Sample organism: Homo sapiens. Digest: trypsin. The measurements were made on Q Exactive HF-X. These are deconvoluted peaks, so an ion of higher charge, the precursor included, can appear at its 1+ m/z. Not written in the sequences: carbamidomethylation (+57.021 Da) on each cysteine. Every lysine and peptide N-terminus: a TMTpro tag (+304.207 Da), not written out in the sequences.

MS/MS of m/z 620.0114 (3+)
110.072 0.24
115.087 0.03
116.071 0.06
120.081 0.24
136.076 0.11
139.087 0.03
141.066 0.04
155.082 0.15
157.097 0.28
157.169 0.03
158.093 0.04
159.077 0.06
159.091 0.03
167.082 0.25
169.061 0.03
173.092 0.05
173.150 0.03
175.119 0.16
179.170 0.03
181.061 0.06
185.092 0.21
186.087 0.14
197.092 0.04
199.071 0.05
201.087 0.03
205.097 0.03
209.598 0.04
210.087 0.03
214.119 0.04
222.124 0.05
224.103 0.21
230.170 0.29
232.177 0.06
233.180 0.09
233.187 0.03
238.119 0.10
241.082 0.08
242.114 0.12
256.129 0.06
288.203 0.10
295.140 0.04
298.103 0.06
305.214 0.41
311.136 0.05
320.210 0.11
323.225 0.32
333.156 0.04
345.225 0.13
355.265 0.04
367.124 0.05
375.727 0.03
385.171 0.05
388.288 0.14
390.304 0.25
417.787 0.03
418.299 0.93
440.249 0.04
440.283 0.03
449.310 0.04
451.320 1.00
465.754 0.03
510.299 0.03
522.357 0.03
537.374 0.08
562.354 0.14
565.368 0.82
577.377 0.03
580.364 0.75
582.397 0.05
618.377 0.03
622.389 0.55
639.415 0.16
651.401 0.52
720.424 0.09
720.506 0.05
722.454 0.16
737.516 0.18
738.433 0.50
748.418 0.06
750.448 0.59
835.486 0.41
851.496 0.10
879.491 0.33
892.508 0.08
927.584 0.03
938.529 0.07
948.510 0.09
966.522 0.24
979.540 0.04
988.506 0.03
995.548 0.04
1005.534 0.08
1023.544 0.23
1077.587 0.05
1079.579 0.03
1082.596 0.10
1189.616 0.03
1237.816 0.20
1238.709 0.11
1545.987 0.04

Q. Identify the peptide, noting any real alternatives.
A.
1. LFGQESGPSAEK (confidence 0.99)

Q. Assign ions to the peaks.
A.
120.081 immonium F
141.066 SA-18 internal
155.082 GP internal
157.097 PS-28 internal
158.093 GQ-28 internal
159.077 SA internal
167.082 PS-18 internal
173.092 AE-28 internal
185.092 PS internal
186.087 GQ internal
201.087 AE internal
205.097 FG internal
224.103 SGP-18 internal
238.119 PSA-18 internal
242.114 SGP internal
256.129 PSA internal
305.214 tag ion
333.156 FGQ internal
385.171 PSAE internal
390.304 a1
418.299 b1
451.320 y1
537.374 a2
562.354 y2-18
565.368 b2
580.364 y2
622.389 b3
651.401 y3
720.424 y4-18
722.454 a4
738.433 y4
750.448 b4
835.486 y5
851.496 a5
879.491 b5
892.508 y6
938.529 a6
948.510 b6-18
966.522 b6
979.540 y7
995.548 a7
1005.534 b7-18
1023.544 b7
1189.616 b9-18

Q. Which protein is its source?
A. FUN14 domain-containing protein 2 (FUNDC2, Q9BWH2), residues 69 to 80.

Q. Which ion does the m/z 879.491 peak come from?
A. m/z: 879.491 | Ion: b5 | Description: the first 5 residues (LFGQE), charge 1+